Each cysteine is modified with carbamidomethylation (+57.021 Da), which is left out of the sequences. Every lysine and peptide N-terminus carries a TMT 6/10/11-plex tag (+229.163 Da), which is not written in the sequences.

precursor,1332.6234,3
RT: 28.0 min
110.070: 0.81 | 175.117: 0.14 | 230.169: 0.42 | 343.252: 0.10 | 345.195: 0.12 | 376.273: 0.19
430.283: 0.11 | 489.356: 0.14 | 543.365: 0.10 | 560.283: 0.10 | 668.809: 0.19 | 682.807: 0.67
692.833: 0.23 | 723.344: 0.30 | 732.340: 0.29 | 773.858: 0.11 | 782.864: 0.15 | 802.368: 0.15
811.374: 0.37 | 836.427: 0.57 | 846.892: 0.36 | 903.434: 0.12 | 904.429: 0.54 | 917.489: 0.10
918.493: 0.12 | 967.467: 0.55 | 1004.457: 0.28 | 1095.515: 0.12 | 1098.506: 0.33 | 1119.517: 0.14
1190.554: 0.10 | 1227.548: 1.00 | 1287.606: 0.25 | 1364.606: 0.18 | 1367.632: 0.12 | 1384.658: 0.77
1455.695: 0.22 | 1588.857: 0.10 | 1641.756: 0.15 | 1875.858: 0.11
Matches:
1) DAGSYLMMEHVTGALSDLSFGEAPPASQPSLSSEER (almost certain, 99%)
Modifications: only the fixed ones | Calculated mass: 3994.8768 Da | Cleavages seen: 23 of 35 | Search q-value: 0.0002 | Observed mass: 3994.848 Da | Residues whose order the peaks leave open: A2-S4, S16-D17, S19-F20, G21-E22, S27-Q28, P29-E35
Labelled peaks:
110.070: 0.81 (immonium H) | 175.117: 0.14 (y1+) | 230.169: 0.42 (cleaved tag) | 343.252: 0.10 (?) | 345.195: 0.12 (b1+) | 376.273: 0.19 (?)
430.283: 0.11 (?) | 489.356: 0.14 (?) | 543.365: 0.10 (?) | 560.283: 0.10 (b4+) | 668.809: 0.19 (?) | 682.807: 0.67 (b10++)
692.833: 0.23 (y13++) | 723.344: 0.30 (b5+) | 732.340: 0.29 (b11++) | 773.858: 0.11 (b12-H2O++) | 782.864: 0.15 (b12++) | 802.368: 0.15 (b13-H2O++)
811.374: 0.37 (b13++) | 836.427: 0.57 (b6+) | 846.892: 0.36 (b14++) | 903.434: 0.12 (b15++) | 904.429: 0.54 (y8+) | 917.489: 0.10 (?)
918.493: 0.12 (?) | 967.467: 0.55 (b7+) | 1004.457: 0.28 (b17++) | 1095.515: 0.12 (b19-H2O++) | 1098.506: 0.33 (b8+) | 1119.517: 0.14 (y10+)
1190.554: 0.10 (y11+) | 1227.548: 1.00 (b9+) | 1287.606: 0.25 (y12+) | 1364.606: 0.18 (b10+) | 1367.632: 0.12 (y13-NH3+) | 1384.658: 0.77 (y13+)
1455.695: 0.22 (y14+) | 1588.857: 0.10 (?) | 1641.756: 0.15 (y16+) | 1875.858: 0.11 (y18+)

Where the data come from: Digest: trypsin. Fragmentation was done with HCD.